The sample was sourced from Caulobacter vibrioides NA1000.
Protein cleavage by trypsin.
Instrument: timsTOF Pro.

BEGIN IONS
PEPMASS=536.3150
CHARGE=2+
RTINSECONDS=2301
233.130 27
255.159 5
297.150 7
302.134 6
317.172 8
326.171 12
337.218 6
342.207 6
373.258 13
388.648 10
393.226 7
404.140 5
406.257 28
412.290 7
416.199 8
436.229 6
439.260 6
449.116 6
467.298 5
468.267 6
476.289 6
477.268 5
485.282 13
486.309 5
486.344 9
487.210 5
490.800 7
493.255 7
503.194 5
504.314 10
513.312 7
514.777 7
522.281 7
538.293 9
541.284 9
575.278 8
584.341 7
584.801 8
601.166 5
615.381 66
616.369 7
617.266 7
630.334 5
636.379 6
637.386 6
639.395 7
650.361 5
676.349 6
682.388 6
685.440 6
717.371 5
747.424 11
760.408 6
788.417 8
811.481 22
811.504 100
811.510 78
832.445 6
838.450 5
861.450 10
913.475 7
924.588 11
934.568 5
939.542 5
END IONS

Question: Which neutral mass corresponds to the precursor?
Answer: 1070.615 Da = 2 × (m/z − 1.00728).

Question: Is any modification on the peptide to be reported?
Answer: Yes. Present: oxidation on M1.

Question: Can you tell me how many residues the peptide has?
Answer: It has 9 residues.

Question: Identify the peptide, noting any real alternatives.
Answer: M(ox)LPVELVVR (99%)

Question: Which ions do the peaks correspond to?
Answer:
m/z 811.504: y7
m/z 615.381: y5
m/z 406.257: y7^2
m/z 233.130: a2
m/z 373.258: y3
m/z 326.171: int. PVE
m/z 924.588: y8
m/z 504.314: precursor-CH4SO^2
m/z 486.344: y4

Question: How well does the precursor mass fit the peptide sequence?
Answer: m/z calculated: 536.3152. Resulting error: -0.3 ppm.

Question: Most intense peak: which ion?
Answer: The ion y7 gives the peak at m/z 811.504; it corresponds to the last 7 residues (PVELVVR), charge 1+.

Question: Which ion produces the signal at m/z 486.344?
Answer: The peak at m/z 486.344 is y4: the last 4 residues (LVVR), charge 1+.